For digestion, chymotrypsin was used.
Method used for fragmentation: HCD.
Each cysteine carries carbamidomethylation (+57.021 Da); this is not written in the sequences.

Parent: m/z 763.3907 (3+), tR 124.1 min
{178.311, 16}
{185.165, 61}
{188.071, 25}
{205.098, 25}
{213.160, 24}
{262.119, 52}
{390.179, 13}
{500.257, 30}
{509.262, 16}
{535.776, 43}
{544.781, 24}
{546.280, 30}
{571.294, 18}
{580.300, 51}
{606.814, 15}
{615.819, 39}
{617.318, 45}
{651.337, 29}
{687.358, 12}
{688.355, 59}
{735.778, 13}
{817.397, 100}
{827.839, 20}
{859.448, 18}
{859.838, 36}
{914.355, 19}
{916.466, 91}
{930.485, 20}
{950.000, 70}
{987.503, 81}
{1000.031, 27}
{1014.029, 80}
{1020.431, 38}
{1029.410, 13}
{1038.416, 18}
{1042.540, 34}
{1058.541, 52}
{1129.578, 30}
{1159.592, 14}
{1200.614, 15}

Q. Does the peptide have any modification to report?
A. No, there is none to report.

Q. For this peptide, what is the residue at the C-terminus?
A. Tryptophan (W).

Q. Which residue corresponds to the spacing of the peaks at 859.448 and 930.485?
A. The distance between the peaks is 71.037, which fits the residue mass of alanine (A), 71.037.

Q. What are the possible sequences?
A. TLARCSGIASAAAAAVEAARGAGW [99%]

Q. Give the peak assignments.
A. y8 at 817.40, y9 at 916.47, y10 at 987.50, b22++ at 1014.03, b20++ at 950.00, y7 at 688.36, y2 at 262.12, y11 at 1058.54, b12++ at 580.30, y6 at 617.32, b11-H2O++ at 535.78, b13++ at 615.82, b23++ at 1042.54, y5 at 546.28, y12 at 1129.58, b10-H2O++ at 500.26, b14++ at 651.34, y1 at 205.10, b11++ at 544.78, b9 at 930.49, b12-H2O++ at 571.29, b8 at 859.45, b10++ at 509.26, b13-H2O++ at 606.81, y13 at 1200.61, b12 at 1159.59, y4 at 390.18

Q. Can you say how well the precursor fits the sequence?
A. Theoretical m/z = 763.3903, thus error = +0.5 ppm.

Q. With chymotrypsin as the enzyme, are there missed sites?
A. Missed cleavage count: 1; located after L2.